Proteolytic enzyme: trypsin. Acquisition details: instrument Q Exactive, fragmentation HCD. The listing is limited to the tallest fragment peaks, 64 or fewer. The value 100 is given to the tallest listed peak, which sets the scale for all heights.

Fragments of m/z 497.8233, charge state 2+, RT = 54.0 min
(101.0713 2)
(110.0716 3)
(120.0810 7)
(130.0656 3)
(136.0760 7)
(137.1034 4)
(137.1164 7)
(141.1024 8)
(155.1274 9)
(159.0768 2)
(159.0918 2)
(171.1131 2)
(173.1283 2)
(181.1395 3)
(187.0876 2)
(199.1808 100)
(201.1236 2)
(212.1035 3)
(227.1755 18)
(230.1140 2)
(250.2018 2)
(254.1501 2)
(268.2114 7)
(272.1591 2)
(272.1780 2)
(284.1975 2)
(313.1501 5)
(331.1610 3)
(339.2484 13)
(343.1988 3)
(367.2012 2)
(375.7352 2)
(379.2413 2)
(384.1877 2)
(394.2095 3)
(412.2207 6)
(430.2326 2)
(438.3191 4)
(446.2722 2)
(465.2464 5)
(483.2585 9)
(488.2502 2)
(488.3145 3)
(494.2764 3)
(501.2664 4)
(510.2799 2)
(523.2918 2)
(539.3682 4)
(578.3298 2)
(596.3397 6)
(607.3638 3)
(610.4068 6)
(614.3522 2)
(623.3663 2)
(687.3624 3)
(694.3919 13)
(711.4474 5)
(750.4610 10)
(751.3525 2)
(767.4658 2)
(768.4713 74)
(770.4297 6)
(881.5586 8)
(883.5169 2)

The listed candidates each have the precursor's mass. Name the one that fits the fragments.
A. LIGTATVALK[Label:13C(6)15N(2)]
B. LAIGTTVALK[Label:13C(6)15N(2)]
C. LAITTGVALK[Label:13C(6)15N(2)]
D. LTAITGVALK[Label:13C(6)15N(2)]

A, sequence LIGTATVALK[Label:13C(6)15N(2)]. Per candidate, the matched b and y ions number 11 for A, 6 for B, 5 for C and 5 for D.

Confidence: confident, 99%
Ions assigned: 155.1274 -> y(1) | 268.2114 -> y(2) | 339.2484 -> y(3) | 438.3191 -> y(4) | 539.3682 -> y(5) | 610.4068 -> y(6) | 711.4474 -> y(7) | 768.4713 -> y(8) | 881.5586 -> y(9) | 227.1755 -> b(2) | 284.1975 -> b(3) | 137.1164 -> y(1)-H2O | 250.2018 -> y(2)-H2O | 750.4610 -> y(8)-H2O | 375.7352 -> y(8)-H2O²⁺ | 199.1808 -> a(2) | 159.0768 -> internal-GT | 171.1131 -> internal-IG | 173.1283 -> internal-TV-CO | 201.1236 -> internal-TV | 212.1035 -> internal-GTA-H2O | 230.1140 -> internal-GTA | 254.1501 -> internal-IGT-H2O | 272.1591 -> internal-IGT | 331.1610 -> internal-GTAT | 343.1988 -> internal-IGTA